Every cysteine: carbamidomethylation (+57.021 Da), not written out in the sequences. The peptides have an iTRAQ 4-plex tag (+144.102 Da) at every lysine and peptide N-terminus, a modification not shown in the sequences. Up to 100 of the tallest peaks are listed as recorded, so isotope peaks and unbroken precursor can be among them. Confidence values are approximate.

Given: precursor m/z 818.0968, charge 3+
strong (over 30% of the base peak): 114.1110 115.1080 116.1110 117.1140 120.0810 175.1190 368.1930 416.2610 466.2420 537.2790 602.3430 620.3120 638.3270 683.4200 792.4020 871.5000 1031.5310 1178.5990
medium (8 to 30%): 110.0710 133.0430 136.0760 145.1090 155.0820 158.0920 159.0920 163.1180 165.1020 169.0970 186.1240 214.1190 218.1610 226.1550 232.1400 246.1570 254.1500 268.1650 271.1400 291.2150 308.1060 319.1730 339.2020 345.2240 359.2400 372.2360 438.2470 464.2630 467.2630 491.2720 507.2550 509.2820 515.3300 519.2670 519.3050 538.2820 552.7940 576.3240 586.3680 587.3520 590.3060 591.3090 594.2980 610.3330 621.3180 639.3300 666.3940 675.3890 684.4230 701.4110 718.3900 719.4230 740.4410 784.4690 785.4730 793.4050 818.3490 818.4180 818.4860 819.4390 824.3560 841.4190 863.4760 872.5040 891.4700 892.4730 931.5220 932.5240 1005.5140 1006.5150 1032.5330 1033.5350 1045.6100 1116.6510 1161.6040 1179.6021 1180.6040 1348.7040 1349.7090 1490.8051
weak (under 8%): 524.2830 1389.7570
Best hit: SSFATPGVNVGLFCSTPAVALGR
Probability correct: 0.99
Chemical formula: C106[13C]3H174N29[15N]O32S
Theoretical neutral mass: 2451.2702 Da
Precursor mass error: -0.7 ppm
Intensity explained: 76%
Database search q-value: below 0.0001
Source protein: Enoyl-CoA hydratase domain-containing protein 3, mitochondrial (Echdc3, Q9D7J9)
Position in protein: 170-192
Taxon: Mus musculus
Order taken from the database: P6-G7, L21-G22
Matched peaks: y1 (175.1190), y3 (345.2240), y4 (416.2610), y5 (515.3300), y6 (586.3680), y7 (683.4200), y8 (784.4690), y9 (871.5000), y10 (1031.5310), y11 (1178.5990), y13 (1348.7040), b1 (232.1400), b2 (319.1730), b3 (466.2420), b4 (537.2790), b5 (638.3270), b7 (792.4020), b8 (891.4700), b9 (1005.5140), b11 (1161.6040), y1-NH3 (158.0920), y7-NH3 (666.3940), b4-H2O (519.2670), b5-H2O (620.3120), a3 (438.2470), a4 (509.2820), a5 (610.3330), a8 (863.4760), internal PG (155.0820), internal PA (169.0970), internal VN-CO (186.1240), internal VN (214.1190), internal PGV (254.1500), internal PAV (268.1650), internal GVN (271.1400), internal FC (308.1060), internal PAVA (339.2020), internal PGVN (368.1930), internal PGVNV (467.2630), internal PGVNVG (524.2830), imm F (120.0810), imm C(cam) (133.0430), tag ion (145.1090), reporter ion (114.1110), reporter ion (115.1080), reporter ion (116.1110), reporter ion (117.1140), b4+i (538.2820), b5-H2O+i (621.3180), b5+i (639.3300), y7+i (684.4230), y8+i (785.4730), b7+i (793.4050), y9+i (872.5040), b8+i (892.4730), b9+i (1006.5150), y10+i (1032.5330), y10+2i (1033.5350), y11+i (1179.6021), y11+2i (1180.6040), y13+i (1349.7090)

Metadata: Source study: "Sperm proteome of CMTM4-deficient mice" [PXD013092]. The sample comes from Mus musculus. Recorded for this sample: material: sperm; itraq mix: Cmtm4 knockout and wild type. The proteins underwent trypsin digestion. The mass spectrometer used for acquisition was Q Exactive.